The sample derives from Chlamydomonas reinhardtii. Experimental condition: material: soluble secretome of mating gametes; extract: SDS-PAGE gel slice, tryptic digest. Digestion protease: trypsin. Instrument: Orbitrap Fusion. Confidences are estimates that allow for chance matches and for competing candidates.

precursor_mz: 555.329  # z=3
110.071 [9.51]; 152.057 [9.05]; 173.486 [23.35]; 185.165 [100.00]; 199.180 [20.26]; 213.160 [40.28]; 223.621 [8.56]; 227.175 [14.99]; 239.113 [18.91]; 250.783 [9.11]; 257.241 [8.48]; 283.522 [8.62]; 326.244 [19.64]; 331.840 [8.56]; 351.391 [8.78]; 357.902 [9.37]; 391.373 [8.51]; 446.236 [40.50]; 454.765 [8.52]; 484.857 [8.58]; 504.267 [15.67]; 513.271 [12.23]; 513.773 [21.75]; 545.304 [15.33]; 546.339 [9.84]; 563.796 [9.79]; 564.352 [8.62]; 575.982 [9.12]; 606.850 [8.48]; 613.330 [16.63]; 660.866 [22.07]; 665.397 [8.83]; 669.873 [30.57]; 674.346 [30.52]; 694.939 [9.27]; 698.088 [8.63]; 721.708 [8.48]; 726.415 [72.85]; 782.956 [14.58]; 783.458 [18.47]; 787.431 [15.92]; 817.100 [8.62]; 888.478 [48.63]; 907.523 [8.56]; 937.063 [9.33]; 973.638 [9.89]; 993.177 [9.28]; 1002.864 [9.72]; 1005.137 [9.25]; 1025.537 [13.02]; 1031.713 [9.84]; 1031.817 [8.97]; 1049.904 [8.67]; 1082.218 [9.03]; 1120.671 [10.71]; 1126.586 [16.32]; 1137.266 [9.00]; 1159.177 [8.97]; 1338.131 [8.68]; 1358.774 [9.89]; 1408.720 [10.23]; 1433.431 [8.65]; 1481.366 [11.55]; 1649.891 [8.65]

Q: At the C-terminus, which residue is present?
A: It is arginine (R).

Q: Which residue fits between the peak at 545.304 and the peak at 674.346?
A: Measured gap 129.042 versus residue mass 129.043: a match to glutamate (E).

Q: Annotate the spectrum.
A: 446.236 -> y4; 223.621 -> y4^2+; 545.304 -> y5; 674.346 -> y6; 787.431 -> y7; 888.478 -> y8; 1025.537 -> y9; 513.271 -> y9^2+; 1126.586 -> y10; 563.796 -> y10^2+; 613.330 -> y11^2+; 669.873 -> y12^2+; 726.415 -> y13^2+; 782.956 -> y14^2+; 213.160 -> b2; 326.244 -> b3; 504.267 -> y9-H2O^2+; 660.866 -> y12-H2O^2+; 185.165 -> a2; 199.180 -> internal LL-CO; 227.175 -> internal LL; 239.113 -> internal TH; 110.071 -> imm(H); 783.458 -> y14^2+ isotope

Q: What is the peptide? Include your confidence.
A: VLLLVTHTIEVPSSR - 99%